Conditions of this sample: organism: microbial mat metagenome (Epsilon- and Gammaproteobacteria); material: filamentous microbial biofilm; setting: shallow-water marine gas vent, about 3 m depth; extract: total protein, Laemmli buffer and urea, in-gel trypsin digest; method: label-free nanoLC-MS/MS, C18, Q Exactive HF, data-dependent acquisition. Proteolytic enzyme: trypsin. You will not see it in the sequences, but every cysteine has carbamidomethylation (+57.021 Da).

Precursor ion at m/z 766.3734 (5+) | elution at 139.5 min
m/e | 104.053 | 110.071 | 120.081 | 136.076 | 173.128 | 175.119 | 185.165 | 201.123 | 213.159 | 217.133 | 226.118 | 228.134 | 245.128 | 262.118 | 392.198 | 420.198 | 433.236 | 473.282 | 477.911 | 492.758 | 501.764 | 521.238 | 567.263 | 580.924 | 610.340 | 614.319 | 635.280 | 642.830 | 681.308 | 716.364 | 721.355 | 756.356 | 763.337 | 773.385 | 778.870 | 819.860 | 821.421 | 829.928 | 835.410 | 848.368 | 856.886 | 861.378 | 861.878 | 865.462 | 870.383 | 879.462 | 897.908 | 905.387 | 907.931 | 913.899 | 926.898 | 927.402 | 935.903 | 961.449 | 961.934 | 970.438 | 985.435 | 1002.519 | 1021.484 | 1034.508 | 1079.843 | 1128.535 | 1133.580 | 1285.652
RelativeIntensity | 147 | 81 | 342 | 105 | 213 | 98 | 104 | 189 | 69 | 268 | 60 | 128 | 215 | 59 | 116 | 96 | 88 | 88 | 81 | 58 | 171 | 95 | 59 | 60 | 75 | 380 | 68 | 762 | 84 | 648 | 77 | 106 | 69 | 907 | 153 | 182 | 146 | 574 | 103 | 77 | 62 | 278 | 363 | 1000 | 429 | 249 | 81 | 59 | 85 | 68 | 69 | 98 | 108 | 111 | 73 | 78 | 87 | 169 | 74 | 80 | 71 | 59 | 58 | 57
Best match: LSPFFENLNFERDDNTMVINFGPQHPSAHGQLR (prob. 0.99)
Chemical formula: C170H251N49O51S; Calculated mass: 3826.8274 Da; Mass error: +0.8 ppm; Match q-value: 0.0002
What each peak is:
y1+	175.119
y4+	473.282
y5+	610.340
y8+	865.462
y8++	433.236
y9+	1002.519
y9++	501.764
y11++	614.319
y12++	642.830
y13++	716.364
y13+++	477.911
y14++	773.385
y15++	829.928
y16++	879.462
y29+++	1128.535
b2+	201.123
b6+	721.355
b16++	970.438
y9-H2O++	492.758
y15-NH3++	821.421
b16-NH3++	961.934
a2+	173.128
internal VI-CO	185.165
internal VI	213.159
internal PF-CO	217.133
internal PQ	226.118
internal NL	228.134
internal PF	245.128
internal NF	262.118
internal PFF	392.198
internal GPQH	420.198
internal PFFE	521.238
internal PFFEN	635.280
M immonium	104.053
H immonium	110.071
F immonium	120.081